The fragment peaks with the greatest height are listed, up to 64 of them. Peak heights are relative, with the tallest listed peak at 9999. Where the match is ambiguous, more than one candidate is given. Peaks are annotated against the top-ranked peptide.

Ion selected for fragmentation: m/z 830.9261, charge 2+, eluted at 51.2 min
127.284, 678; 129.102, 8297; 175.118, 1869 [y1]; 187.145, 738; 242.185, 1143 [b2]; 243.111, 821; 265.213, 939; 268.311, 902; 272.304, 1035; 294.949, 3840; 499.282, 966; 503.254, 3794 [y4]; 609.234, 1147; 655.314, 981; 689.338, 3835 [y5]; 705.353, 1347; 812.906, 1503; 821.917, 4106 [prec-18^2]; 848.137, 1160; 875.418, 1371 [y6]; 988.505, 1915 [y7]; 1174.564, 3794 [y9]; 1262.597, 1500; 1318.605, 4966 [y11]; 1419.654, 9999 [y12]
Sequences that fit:
* KLTGSGELWWQAER 99%
Chemical formula: C75H113N21O22; Precursor mass error: +0.4 ppm; Explained intensity: 59%; Bonds covered: 8 of 13; Protein match: T-cell surface glycoprotein CD4 (CD4, P01730); Residues: 231-244; Taxon: Homo sapiens; Measured neutral mass: 1659.838 Da; Stretches of unproven order: K1-L2, G4-S5, G6-E7, Q11-E13

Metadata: The origin of the sample is Homo sapiens. Tandem mass spectra were obtained by HCD.